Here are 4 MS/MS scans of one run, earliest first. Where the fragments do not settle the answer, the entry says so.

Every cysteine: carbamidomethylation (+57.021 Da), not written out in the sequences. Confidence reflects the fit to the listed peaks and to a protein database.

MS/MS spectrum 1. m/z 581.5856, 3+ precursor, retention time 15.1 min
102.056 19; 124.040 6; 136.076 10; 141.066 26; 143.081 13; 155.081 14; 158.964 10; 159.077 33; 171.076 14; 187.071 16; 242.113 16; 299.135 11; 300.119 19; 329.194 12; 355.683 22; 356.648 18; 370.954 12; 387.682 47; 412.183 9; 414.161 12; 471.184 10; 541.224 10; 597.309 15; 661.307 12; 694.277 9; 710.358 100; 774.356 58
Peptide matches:
1) GEP[Oxidation]GSPGENGAP[Oxidation]GQM[Oxidation]GPR | 25%
2) GEPGSP[Oxidation]GENGAP[Oxidation]GQM[Oxidation]GPR | 15%
Localization is not certain.
Measured neutral mass: 1741.735 Da
Matched peaks, assuming the first: 102.056 imm E, 159.077 a2, 187.071 b2, 242.113 int. GSP, 299.135 int. P[Oxidation]GQ, 300.119 b3, 329.194 y3, 355.683 y7-64^2+, 387.682 y7^2+, 412.183 int. P[Oxidation]GSPG, 541.224 b6, 597.309 y6-64, 661.307 y6, 710.358 y7-64, 774.356 y7

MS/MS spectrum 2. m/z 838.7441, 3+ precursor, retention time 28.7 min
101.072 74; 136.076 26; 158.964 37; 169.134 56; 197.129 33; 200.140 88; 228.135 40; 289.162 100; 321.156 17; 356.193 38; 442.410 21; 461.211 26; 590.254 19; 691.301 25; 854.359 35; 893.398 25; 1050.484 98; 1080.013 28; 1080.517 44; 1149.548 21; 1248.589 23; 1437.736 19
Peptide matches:
1) NLQPDTPYTITVVPVYTEGDGGR plus a sodium ion in place of a proton (+21.982 Da), site not determined | 40%
Measured neutral mass: 2513.210 Da
Matched peaks: 101.072 imm Q, 136.076 imm Y, 169.134 int. VP-28, 197.129 int. VP, 200.140 a2, 228.135 b2, 289.162 y3, 356.193 b3, 461.211 y5, 590.254 b5, 691.301 b6, 854.359 y8, 1050.484 y10, 1080.013 y20^2+, 1080.517 y20^2+ 13C, 1149.548 y11, 1248.589 b11-18

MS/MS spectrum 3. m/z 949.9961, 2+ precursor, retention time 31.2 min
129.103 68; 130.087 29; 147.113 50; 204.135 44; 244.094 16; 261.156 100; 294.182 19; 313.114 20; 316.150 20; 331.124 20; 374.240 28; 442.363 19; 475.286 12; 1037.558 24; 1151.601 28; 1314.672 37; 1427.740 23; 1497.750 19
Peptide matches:
1) VGLSDLYNGQILETIGGK with a sodium ion in place of a proton (+21.982 Da); the site is not settled | 90%
Measured neutral mass: 1897.978 Da
Matched peaks: 129.103 a2, 130.087 y1-17, 147.113 y1, 204.135 y2, 261.156 y3, 316.150 int. LSD, 374.240 y4, 475.286 y5, 1037.558 y10, 1151.601 y11, 1314.672 y12, 1427.740 y13

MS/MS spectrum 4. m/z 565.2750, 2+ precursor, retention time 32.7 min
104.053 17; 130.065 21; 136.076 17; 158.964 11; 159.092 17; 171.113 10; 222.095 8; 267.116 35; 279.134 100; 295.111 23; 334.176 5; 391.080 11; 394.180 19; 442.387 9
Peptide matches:
1) MYVAVWTPY | 60%
Measured neutral mass: 1128.535 Da
Matched peaks: 104.053 imm M, 136.076 imm Y, 159.092 imm W, 171.113 int. VA, 267.116 a2, 279.134 y2, 295.111 b2, 334.176 int. YVA, 394.180 b3

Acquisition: The sample is from Mus musculus. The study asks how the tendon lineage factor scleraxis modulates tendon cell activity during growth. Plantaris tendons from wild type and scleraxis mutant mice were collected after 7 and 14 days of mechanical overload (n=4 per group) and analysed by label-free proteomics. Sample details: material: plantaris tendon; genotype: wild type; treatment: mechanical overload; time: 14 days overload; extract: 4 M guanidine-HCl soluble fraction. Digestion of the proteins employed trypsin. The peptides were measured on Q Exactive.